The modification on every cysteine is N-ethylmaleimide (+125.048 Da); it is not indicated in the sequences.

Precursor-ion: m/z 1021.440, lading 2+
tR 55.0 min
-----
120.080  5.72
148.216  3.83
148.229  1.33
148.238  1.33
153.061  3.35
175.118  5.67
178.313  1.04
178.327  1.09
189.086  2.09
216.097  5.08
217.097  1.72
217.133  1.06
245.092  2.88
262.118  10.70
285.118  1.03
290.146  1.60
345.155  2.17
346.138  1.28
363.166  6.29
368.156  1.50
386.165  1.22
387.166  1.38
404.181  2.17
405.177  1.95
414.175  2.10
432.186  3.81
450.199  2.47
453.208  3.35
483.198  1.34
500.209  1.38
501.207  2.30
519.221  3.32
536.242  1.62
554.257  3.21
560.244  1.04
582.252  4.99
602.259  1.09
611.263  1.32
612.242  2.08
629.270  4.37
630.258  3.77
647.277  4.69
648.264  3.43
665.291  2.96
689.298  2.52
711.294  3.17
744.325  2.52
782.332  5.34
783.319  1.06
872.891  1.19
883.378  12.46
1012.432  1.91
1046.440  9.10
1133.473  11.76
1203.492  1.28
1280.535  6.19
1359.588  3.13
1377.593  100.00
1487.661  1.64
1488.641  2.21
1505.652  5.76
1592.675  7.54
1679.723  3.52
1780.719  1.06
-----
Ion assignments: y11 at 1377.593; y7 at 883.378; y9 at 1133.473; b2 at 262.118; y8 at 1046.440; y13 at 1592.675; b3 at 363.166; y10 at 1280.535; y12 at 1505.652; F immonium at 120.080; y1 at 175.118; y6 at 782.332; int. NT at 216.097; y4 at 582.252; b6-18 at 647.277; b4-18 at 432.186; y14 at 1679.723; b6-17 at 648.264; y3 at 453.208; b5-18 at 519.221; y5 at 711.294; y11-18 at 1359.588; b6 at 665.291; b2-17 at 245.092; y11^2+ at 689.298; b7-18 at 744.325; b4 at 450.199; b3-18 at 345.155; int. TS at 189.086; p-18^2+ at 1012.432; y2 at 290.146; b3-17 at 346.138
Suggested sequence: FNTSSQPFSYTAEEYDR
Probability: 0.99
Mods: none
Elemental formula: C90H124N22O33
Cleavages seen: 15 of 16
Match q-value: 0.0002
Neutral mass: 2040.865 Da
Order not shown by the fragments: F1-N2

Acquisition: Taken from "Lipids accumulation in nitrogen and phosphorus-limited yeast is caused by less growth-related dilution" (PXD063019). Organisms in this study: Yarrowia lipolytica and Rhodotorula toruloides. Sample details: strain: IFO0880; material: cells; method: label-free data-dependent acquisition, Orbitrap Fusion Lumos. Protease for the digest: trypsin. Note that fragmentation was by HCD.